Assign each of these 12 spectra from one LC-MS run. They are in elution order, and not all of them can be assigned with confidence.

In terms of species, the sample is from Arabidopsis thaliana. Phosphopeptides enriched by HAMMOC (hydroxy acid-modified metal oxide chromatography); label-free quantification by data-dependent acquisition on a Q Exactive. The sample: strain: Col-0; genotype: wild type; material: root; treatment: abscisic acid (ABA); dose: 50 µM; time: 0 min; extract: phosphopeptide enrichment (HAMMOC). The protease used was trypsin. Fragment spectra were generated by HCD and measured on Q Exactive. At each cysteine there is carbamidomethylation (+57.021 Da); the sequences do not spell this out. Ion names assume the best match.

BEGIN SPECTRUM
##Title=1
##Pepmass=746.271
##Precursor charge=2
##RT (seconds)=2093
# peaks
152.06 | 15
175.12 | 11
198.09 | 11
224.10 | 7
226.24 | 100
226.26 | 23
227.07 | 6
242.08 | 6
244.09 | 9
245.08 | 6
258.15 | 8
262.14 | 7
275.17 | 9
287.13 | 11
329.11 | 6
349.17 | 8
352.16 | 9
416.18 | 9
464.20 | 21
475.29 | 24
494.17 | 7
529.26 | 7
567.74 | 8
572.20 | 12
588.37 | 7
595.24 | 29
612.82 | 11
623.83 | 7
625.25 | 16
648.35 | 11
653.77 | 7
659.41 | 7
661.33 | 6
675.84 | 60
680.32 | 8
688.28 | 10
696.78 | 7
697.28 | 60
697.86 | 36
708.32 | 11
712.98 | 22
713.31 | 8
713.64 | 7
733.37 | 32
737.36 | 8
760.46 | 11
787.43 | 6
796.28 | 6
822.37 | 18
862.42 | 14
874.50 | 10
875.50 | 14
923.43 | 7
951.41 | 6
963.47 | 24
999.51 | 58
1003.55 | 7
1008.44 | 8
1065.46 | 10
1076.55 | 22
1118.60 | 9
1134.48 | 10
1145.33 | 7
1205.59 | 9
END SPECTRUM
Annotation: 697.28 precursor-H3PO4^2; 595.24 y5; 464.20 y4; 822.37 y7; 625.25 y12-H3PO4^2; 572.20 b7-H3PO4; 708.32 y6; 1065.46 y10; 1134.48 y11-H3PO4; 244.09 int. GGE; 1008.44 y9; 567.74 y11-H3PO4^2; 349.17 y3; 653.77 y13-H3PO4^2; 262.14 y2; 329.11 b4-H3PO4; 951.41 y8; 242.08 b3-H2O
Likeliest peptide: SGDS(+79.97)GGENLMDSDK (98%)
Chemical formula: C53H87N16O30PS | Intensity explained: 26%

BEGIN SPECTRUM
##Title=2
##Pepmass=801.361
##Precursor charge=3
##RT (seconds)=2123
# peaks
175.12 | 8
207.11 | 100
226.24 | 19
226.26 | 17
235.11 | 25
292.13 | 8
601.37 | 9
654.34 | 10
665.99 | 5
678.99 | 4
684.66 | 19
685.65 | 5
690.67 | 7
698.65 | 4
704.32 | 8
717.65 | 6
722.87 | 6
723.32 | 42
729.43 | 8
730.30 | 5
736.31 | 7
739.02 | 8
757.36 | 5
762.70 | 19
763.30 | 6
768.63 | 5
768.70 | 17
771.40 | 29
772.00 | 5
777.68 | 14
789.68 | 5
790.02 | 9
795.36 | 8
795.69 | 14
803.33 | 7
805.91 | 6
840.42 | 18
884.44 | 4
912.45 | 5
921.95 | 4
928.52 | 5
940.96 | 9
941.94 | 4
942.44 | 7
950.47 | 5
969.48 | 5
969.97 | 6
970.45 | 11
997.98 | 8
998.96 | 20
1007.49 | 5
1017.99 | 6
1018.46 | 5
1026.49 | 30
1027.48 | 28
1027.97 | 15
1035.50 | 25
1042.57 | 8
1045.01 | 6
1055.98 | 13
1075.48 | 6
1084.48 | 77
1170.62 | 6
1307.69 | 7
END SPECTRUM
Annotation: 207.11 a2; 1084.48 y21^2; 723.32 y21^3; 771.40 y13^2; 235.11 b2; 1035.50 y21-H3PO4^2; 998.96 y18^2; 768.70 precursor-H3PO4^3; 795.69 precursor-NH3^3; 777.68 y22^3; 1055.98 y20^2; 970.45 y17^2; 654.34 y11^2; 601.37 y5; 175.12 y1; 1042.57 y9; 795.36 precursor-H2O^3; 729.43 y6; 704.32 y20^3; 292.13 b3; 942.44 y16^2 M+1; 1307.69 y11; 763.30 b10-H3PO4; 805.91 y14-H3PO4^2; 1170.62 y10; 1075.48 y21-H2O^2; 722.87 y12^2; 1018.46 y19-H2O^2; 928.52 y8; 941.94 y16^2
Likeliest peptide: AYGGGGGSSS(+79.97)PHHQNQAQAEILR (95%)
Chemical formula: C96H149N34O37P | Intensity explained: 62%

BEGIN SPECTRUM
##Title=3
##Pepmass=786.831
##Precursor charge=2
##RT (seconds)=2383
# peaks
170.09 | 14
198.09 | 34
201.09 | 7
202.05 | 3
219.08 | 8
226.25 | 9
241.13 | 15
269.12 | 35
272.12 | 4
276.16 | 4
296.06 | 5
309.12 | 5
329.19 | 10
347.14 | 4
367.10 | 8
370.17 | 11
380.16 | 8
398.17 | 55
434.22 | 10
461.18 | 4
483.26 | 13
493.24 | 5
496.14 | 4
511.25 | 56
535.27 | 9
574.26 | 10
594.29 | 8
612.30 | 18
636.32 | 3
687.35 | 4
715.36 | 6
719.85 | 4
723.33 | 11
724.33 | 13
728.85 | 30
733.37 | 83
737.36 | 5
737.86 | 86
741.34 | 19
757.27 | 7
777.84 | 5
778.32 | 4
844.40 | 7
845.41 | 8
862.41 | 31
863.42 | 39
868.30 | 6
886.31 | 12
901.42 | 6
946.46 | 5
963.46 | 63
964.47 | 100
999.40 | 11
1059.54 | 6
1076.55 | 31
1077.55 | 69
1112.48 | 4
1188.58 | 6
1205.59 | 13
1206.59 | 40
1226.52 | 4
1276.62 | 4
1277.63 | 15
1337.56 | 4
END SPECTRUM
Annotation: 886.31 y7; 999.40 y8; 329.19 y3; 574.26 b5; 219.08 b2; 757.27 y6; 868.30 y7-H2O; 901.42 y8-H3PO4; 1112.48 y9; 778.32 precursor-NH3^2; 687.35 b6; 461.18 b4; 347.14 b3; 1337.56 y11-NH3; 1226.52 y10
Likeliest peptide: AM(+15.99)QNLIENM(+15.99)S(+79.97)PGR (90%)
Chemical formula: C59H102N19O25PS2 | Intensity explained: 9%

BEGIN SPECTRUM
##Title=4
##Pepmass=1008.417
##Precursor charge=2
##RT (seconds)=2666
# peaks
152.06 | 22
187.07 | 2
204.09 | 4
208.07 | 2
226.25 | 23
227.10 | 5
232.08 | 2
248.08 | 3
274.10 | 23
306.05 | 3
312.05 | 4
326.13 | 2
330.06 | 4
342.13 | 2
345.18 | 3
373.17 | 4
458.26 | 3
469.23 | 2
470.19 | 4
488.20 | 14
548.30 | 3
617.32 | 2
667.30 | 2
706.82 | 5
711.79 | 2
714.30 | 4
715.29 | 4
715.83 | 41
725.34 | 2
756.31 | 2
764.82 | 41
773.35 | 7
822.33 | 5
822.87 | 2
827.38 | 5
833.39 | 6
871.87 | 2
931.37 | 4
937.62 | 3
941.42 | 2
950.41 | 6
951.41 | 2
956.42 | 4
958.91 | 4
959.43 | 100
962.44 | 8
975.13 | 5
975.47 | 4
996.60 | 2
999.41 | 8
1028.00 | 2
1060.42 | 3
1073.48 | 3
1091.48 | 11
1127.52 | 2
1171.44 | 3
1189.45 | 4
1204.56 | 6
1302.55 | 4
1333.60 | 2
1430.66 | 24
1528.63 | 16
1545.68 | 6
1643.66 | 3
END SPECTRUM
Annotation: 959.43 precursor-H3PO4^2; 764.82 y12^2; 715.83 y12-H3PO4^2; 1430.66 y12-H3PO4; 274.10 b3; 1528.63 y12; 488.20 b5; 1091.48 y9-H3PO4; 999.41 precursor-H2O^2; 962.44 y8-H3PO4; 773.35 y13-H3PO4^2; 833.39 y7-H3PO4; 1545.68 y13-H3PO4; 1204.56 y10-H3PO4; 822.33 y13^2; 227.10 int. PE; 827.38 b8; 1302.55 y10; 1189.45 y9; 715.29 y5; 470.19 b5-H2O; 714.30 b7; 931.37 y7; 956.42 b9; 373.17 b4; 1643.66 y13; 548.30 y4; 345.18 a4; 1060.42 y8; 1171.44 y9-H2O; 871.87 y14^2; 756.31 y12-NH3^2; 342.13 int. DPE; 1333.60 y11-H3PO4; 822.87 y14-H3PO4^2; 187.07 int. GE; 667.30 y11-H3PO4^2; 617.32 y5-H3PO4; 469.23 int. PEIE
Likeliest peptide: SGEVDPEIEESES(+79.97)MNRK (98%)
Chemical formula: C77H127N22O37PS | Intensity explained: 77%

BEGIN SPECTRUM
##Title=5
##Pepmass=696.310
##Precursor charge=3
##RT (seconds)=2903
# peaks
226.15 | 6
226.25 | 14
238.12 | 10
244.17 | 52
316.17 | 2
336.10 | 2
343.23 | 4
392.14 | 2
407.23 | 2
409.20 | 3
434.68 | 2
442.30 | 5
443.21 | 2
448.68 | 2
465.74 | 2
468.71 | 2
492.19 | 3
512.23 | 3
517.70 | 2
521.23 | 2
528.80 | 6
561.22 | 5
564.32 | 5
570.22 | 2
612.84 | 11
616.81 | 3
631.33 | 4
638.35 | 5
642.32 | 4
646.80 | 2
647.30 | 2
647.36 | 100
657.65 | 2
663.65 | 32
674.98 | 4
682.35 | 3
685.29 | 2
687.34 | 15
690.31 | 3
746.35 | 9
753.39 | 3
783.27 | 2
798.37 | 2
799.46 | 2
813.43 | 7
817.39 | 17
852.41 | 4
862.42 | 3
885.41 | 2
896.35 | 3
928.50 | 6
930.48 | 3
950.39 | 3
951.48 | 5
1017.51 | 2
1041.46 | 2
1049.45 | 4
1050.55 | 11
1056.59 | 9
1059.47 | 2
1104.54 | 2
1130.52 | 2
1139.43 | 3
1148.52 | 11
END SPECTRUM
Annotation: 663.65 precursor-H3PO4^3; 817.39 y7; 746.35 y6; 631.33 y5; 674.98 precursor-CH4SO^3; 343.23 y3-CH4SO; 409.20 y7^2; 753.39 y7-CH4SO; 1139.43 b10-H2O; 690.31 precursor-H2O^3; 930.48 y8; 492.19 b8^2; 896.35 b7; 682.35 y6-CH4SO; 1059.47 b10-H3PO4; 465.74 y8^2; 783.27 b6; 685.29 b6-H3PO4; 316.17 y5^2; 798.37 b7-H3PO4; 885.41 b8-H3PO4; 392.14 b6^2; 570.22 b10-H2O^2; 407.23 y3; 448.68 b7^2; 1017.51 y9; 1104.54 y10; 443.21 b8-H3PO4^2
Likeliest peptide: S(+79.97)QSREDLSSSLADSHM(+15.99)LK (65%); else SQS(+79.97)REDLSSSLADSHM(+15.99)LK (35%)
Same sequence; the site is what is uncertain.

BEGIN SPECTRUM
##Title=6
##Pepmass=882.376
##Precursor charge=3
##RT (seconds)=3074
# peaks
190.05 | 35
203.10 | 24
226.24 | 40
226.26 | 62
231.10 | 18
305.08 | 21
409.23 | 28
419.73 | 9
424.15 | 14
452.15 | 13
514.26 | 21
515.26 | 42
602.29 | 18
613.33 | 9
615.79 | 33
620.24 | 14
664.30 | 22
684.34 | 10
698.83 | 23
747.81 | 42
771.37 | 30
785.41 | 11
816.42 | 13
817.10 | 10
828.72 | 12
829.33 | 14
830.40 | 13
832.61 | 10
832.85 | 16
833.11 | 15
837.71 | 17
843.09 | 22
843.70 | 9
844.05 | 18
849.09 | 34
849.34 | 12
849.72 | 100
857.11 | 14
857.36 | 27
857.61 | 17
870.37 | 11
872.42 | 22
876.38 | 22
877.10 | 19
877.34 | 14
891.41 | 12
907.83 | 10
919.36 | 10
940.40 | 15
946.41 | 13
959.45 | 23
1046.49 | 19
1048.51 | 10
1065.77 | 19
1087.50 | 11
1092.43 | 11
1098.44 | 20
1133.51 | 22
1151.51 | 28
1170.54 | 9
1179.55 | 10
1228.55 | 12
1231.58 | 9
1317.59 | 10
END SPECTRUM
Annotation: 849.72 precursor-H3PO4^3; 747.81 y14^2; 190.05 b1; 615.79 y12^2; 771.37 y7; 1151.51 b11; 409.23 y3; 698.83 y14-H3PO4^2; 959.45 y9; 876.38 precursor-H2O^3; 872.42 y8; 1133.51 y11; 305.08 b2; 1046.49 y10; 940.40 y19^2; 620.24 b5-H2O; 424.15 a3; 452.15 b3; 1228.55 y24^2; 891.41 y19-H3PO4^2; 1087.50 b11-CH4SO; 1179.55 y24-H3PO4^2; 1048.51 y22-H3PO4^2; 684.34 y6; 1317.59 b13-H3PO4
Likeliest peptide: (+42.01)-M(+15.99)DFSVKPSGGSPS(+79.97)PSSSTSSSTPHR (98%)
Chemical formula: C105H166N31O45PS | Intensity explained: 46%

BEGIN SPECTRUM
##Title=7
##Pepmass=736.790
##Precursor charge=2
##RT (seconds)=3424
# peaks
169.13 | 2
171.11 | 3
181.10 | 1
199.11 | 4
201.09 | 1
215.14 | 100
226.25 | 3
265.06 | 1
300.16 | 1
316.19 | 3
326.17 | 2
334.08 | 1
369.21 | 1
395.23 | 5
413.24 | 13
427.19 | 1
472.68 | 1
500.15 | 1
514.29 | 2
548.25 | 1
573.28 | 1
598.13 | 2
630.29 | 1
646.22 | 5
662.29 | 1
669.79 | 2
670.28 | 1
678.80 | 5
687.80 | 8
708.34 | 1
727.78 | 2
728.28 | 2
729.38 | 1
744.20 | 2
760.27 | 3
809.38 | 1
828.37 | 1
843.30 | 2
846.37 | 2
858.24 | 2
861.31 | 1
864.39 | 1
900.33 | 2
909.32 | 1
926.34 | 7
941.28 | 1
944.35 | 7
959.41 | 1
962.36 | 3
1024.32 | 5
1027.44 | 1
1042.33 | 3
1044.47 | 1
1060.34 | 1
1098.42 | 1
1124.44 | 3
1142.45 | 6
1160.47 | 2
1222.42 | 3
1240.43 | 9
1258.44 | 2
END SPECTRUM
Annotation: 215.14 y2; 413.24 y4; 1240.43 b12-H2O; 687.80 precursor-H3PO4^2; 646.22 b7-H3PO4; 395.23 y4-H2O; 199.11 int. TP; 1042.33 b10-H2O; 760.27 b8-H3PO4; 962.36 b10-H3PO4; 316.19 y3; 171.11 int. TP-CO; 1258.44 b12; 728.28 precursor-H2O^2 M+1; 727.78 precursor-H2O^2; 514.29 y5; 858.24 b8; 1160.47 b12-H3PO4; 744.20 b7; 598.13 b5-H2O; 334.08 b3-H3PO4; 1060.34 b10; 941.28 b9-H2O; 300.16 int. TTP; 265.06 b2; 729.38 y7; 427.19 int. PSGAN; 861.31 b9-H3PO4; 181.10 int. TP-H2O
Likeliest peptide: S(+79.97)PS(+79.97)PSGANTTPTPV (95%)
Chemical formula: C55H91N15O28P2 | Intensity explained: 73% | Taxon: Arabidopsis thaliana

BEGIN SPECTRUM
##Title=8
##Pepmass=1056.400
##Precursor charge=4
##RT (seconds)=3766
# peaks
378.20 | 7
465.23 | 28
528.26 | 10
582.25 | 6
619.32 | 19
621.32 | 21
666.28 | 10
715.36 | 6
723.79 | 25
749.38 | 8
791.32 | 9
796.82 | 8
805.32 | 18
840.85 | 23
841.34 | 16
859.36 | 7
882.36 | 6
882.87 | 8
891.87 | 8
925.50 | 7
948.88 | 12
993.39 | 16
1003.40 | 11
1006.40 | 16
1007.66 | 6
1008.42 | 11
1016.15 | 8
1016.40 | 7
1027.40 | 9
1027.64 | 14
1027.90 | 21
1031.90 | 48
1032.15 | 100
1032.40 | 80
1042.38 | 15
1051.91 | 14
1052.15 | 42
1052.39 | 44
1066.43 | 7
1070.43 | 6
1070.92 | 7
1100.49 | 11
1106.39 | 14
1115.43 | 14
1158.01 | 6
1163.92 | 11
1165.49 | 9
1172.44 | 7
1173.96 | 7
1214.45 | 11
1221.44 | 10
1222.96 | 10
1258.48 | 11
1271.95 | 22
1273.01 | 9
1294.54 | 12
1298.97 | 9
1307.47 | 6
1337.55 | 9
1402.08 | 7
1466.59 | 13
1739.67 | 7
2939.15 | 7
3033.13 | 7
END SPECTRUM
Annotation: 1032.15 precursor-H3PO4^4 M+1; 1032.40 precursor-H3PO4^4 M+2; 1031.90 precursor-H3PO4^4; 1052.39 precursor-NH3^4 M+1; 1052.15 precursor-NH3^4; 723.79 b12^2; 840.85 b14^2; 1271.95 y22^2; 1027.90 y35^4 M+1; 619.32 y5; 805.32 b13^2; 993.39 y17-H3PO4^2; 841.34 b7-H2O; 1006.40 b17^2; 1042.38 y17^2; 1106.39 y19^2; 1051.91 precursor-H2O^4; 1027.64 y35^4; 948.88 b16^2; 1163.92 y20^2; 1214.45 y31^3; 1258.48 y23-H3PO4^2; 528.26 y8^2; 1221.44 y21^2; 1222.96 y22-H3PO4^2; 666.28 b11^2; 1298.97 y23-NH3^2; 796.82 b13-NH3^2; 882.87 b15-NH3^2; 1172.44 y21-H3PO4^2; 859.36 b7; 582.25 b5; 882.36 b15-H2O^2; 1307.47 y23^2; 1070.43 b19^2
Likeliest peptide: DIESHYNKDNDDYATDDGAGDDDDS(+79.97)DNDLRS(+79.97)PLM(+15.99)SR (90%)
Chemical formula: C161H242N48O80P2S | Intensity explained: 71% | Taxon: Arabidopsis thaliana

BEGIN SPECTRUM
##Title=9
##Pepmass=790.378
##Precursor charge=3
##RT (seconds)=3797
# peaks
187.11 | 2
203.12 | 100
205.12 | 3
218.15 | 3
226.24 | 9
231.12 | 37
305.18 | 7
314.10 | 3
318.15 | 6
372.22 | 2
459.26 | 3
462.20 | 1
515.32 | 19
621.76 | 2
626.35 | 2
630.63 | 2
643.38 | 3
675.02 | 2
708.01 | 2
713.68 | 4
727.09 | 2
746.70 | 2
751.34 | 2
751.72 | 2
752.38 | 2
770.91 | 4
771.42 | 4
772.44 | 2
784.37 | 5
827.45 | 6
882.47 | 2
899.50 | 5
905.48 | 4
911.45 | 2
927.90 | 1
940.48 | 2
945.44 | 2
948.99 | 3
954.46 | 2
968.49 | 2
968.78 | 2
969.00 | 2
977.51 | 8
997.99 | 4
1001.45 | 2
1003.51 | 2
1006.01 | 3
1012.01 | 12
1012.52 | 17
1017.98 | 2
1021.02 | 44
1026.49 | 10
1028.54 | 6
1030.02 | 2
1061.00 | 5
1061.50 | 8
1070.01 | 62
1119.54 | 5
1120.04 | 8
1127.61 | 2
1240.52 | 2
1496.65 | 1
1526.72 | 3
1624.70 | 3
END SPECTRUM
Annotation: 203.12 a2; 1070.01 y19^2; 1021.02 y19-H3PO4^2; 231.12 b2; 515.32 y5; 1026.49 y18^2; 1120.04 y20^2 M+1; 1061.50 y19-NH3^2; 977.51 y18-H3PO4^2; 305.18 y3; 318.15 b3; 827.45 y14^2; 1028.54 y9; 1061.00 y19-H2O^2; 784.37 precursor-H2O^3; 1119.54 y20^2; 899.50 y8; 905.48 y16-H3PO4^2; 713.68 y19^3; 997.99 y17^2; 770.91 y13^2; 643.38 y6; 948.99 y17-H3PO4^2; 218.15 y2; 1127.61 y10; 1017.98 y18-NH3^2; 954.46 y16^2; 882.47 y8-NH3; 621.76 b11^2; 626.35 y6-NH3; 187.11 int. VS; 927.90 b16^2; 462.20 b5
Likeliest peptide: MVSGSS(+79.97)SLREQVEQQQPLSAK (50%); else MVSGSSS(+79.97)LREQVEQQQPLSAK (45%)
Same sequence; the site is what is uncertain.

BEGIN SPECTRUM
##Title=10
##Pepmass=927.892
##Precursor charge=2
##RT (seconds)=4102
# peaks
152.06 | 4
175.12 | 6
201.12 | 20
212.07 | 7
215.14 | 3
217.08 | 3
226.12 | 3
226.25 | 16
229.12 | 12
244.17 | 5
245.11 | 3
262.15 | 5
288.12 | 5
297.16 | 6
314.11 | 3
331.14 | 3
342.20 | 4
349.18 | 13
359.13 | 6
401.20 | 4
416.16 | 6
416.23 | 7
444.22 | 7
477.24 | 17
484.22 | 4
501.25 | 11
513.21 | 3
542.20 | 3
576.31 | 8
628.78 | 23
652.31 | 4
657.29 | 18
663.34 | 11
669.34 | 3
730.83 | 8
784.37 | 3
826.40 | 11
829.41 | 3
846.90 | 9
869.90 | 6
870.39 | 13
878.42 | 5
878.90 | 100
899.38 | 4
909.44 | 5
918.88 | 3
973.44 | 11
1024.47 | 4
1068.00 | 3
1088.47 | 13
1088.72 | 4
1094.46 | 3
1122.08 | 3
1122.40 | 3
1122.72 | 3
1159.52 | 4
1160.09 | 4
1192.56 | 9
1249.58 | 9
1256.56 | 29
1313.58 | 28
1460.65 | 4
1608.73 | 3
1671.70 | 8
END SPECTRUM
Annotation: 878.90 precursor-H3PO4^2; 1256.56 y11; 1313.58 y12; 628.78 y11^2; 657.29 y12^2; 477.24 y4; 349.18 y3; 1088.47 y9; 663.34 y6; 973.44 y8; 501.25 b5-H3PO4; 826.40 y7; 1192.56 y11-CH4SO; 1249.58 y12-CH4SO; 576.31 y5; 730.83 y13^2; 444.22 b4-H3PO4; 175.12 y1; 297.16 b3-H3PO4; 909.44 y8-CH4SO; 262.15 y2; 1460.65 y13; 1024.47 y9-CH4SO; 1159.52 y10; 542.20 b4; 784.37 b8-H3PO4; 669.34 b7-H3PO4; 1094.46 b10-H3PO4; 226.12 int. GPA; 918.88 precursor-H2O^2
Likeliest peptide: LS(+79.97)NFGPADM(+15.99)YSVQSSR (99%)
Chemical formula: C75H116N21O30PS | Intensity explained: 67%

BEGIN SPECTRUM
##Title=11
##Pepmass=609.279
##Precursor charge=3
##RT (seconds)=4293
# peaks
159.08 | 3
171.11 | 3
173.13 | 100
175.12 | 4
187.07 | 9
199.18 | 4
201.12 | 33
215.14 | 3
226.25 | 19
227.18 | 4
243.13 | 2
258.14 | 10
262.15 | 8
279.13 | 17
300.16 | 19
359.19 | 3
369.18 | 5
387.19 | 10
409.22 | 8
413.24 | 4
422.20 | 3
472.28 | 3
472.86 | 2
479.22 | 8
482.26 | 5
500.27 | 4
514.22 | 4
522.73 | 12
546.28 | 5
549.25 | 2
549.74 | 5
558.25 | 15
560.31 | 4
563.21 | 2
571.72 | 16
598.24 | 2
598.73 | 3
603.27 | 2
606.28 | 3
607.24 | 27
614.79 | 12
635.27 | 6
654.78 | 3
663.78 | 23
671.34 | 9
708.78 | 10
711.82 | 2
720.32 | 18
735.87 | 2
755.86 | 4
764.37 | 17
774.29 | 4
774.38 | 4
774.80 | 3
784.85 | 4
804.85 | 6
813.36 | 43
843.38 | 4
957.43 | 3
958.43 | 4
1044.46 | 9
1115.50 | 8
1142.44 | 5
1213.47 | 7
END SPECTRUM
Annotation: 173.13 a2; 813.36 y14^2; 201.12 b2; 607.24 y10^2; 663.78 y11^2; 300.16 int. LGE; 720.32 y12^2; 764.37 y14-H3PO4^2; 571.72 y9^2; 558.25 y10-H3PO4^2; 522.73 y9-H3PO4^2; 614.79 y11-H3PO4^2; 258.14 b3; 387.19 b4; 187.07 int. GE; 671.34 y12-H3PO4^2; 1044.46 y9-H3PO4; 409.22 y3; 1115.50 y10-H3PO4; 479.22 y8-H3PO4^2; 262.15 y2; 1213.47 y10; 804.85 y14-NH3^2; 1142.44 y9; 546.28 y4; 369.18 b4-H2O; 482.26 b5-H2O; 843.38 y7-H3PO4; 199.18 int. LL-CO; 500.27 b5; 227.18 int. LL; 413.24 int. LGEL; 958.43 y8-H3PO4 M+1; 175.12 y1; 784.85 y13^2; 654.78 y11-H2O^2; 598.73 y10-NH3^2; 359.19 a4; 957.43 y8-H3PO4; 215.14 int. EL-CO; 159.08 int. AS; 422.20 y7-H3PO4^2; 171.11 int. LG; 472.28 a5; 598.24 y10-H2O^2; 243.13 int. EL; 563.21 y9-NH3^2; 711.82 y12-NH3^2; 603.27 precursor-H2O^3
Likeliest peptide: SLGELLASNS(+79.97)NNHFSR (99%)
Chemical formula: C73H117N24O29P | Intensity explained: 85%

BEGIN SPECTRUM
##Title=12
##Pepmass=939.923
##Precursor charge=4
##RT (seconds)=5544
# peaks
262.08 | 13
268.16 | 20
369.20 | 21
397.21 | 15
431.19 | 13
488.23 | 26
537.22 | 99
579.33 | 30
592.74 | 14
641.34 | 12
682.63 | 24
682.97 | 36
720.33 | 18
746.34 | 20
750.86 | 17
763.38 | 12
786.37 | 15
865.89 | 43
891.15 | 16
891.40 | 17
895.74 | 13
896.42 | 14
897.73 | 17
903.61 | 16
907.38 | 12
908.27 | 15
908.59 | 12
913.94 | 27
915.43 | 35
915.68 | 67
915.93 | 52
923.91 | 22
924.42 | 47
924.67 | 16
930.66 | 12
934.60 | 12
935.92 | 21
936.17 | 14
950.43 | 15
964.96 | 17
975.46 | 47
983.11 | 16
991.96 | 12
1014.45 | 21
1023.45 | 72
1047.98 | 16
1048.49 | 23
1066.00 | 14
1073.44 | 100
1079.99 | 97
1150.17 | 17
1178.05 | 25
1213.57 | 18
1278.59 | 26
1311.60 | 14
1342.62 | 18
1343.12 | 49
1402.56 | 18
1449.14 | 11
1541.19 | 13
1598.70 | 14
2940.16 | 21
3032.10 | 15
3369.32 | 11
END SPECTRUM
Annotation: 1073.44 y9; 537.22 y9^2; 1079.99 b19^2; 1023.45 b18^2; 915.68 precursor-H3PO4^4 M+1; 915.93 precursor-H3PO4^4 M+2; 1343.12 b24^2 M+1; 975.46 y9-H3PO4; 865.89 b15^2; 682.97 b18^3 M+1; 915.43 precursor-H3PO4^4; 579.33 y5; 488.23 y9-H3PO4^2; 1178.05 b21^2; 682.63 b18^3; 369.20 y3; 1014.45 b18-H2O^2; 746.34 y6; 268.16 int. PVA; 1213.57 b22^2; 1402.56 y12; 1342.62 b24^2; 720.33 b19^3; 750.86 y14-H3PO4^2; 964.96 y18-H3PO4^2; 950.43 y26^3; 397.21 int. PVAE; 592.74 y10-H2O^2; 262.08 int. M(+15.99)N; 431.19 y7^2; 763.38 y7-H3PO4
Likeliest peptide: YEEM(+15.99)NKPSAPLTSHEPAM(+15.99)IPVAEEPDDS(+79.97)PIHGR (90%)
Chemical formula: C157H243N42O59PS2 | Intensity explained: 66%